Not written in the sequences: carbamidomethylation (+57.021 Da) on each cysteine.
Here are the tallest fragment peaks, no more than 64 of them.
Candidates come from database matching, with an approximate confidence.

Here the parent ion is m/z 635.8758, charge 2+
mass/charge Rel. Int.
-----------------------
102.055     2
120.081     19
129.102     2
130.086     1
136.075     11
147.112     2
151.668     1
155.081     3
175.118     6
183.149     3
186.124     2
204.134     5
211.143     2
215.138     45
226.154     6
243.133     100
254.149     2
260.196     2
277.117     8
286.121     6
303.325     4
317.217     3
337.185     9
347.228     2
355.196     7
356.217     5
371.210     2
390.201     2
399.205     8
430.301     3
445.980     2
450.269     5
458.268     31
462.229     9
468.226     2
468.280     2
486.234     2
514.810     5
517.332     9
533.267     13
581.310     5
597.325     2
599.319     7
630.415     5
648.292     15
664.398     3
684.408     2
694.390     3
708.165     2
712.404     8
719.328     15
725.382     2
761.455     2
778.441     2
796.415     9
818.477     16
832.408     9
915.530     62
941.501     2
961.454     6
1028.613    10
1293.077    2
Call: IELPGMLSLLGK
Posterior probability: 0.99
Other candidates: n/a
Modified residues: none; Calculated monoisotopic mass: 1269.7366 Da; Share of listed intensity explained: 63%; Backbone bonds with an ion: 10 of 11; Source protein: Cytochrome D ubiquinol oxidase subunit I (NAMH_0093, B9L7C2); Protein positions: 297-308; Order not fixed by the main ion series: I1-E2
Fragment ions: [(243.133, "b(2)+"), (915.530, "y(9)+"), (215.138, "a(2)+"), (458.268, "y(9)++"), (818.477, "y(8)+"), (1028.613, "y(10)+"), (517.332, "y(5)+"), (399.205, "int. LPGM"), (599.319, "int. PGMLSL"), (286.121, "int. PGM"), (514.810, "y(10)++"), (630.415, "y(6)+"), (204.134, "y(2)+"), (356.217, "b(3)+"), (155.081, "int. PG"), (183.149, "int. LP-CO"), (430.301, "y(4)+"), (317.217, "y(3)+"), (129.102, "y(1)-H2O+"), (761.455, "y(7)+"), (486.234, "int. PGMLS"), (102.055, "imm. E"), (147.112, "y(1)+"), (186.124, "y(2)-H2O+"), (211.143, "int. LP"), (130.086, "y(1)-NH3+")]

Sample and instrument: Sample from Nautilia sp. PV-1. The sample: strain: PV-1; material: cells; genome: NZ_CP026530. Protein digestion was performed with trypsin. MS/MS acquired on Q Exactive HF.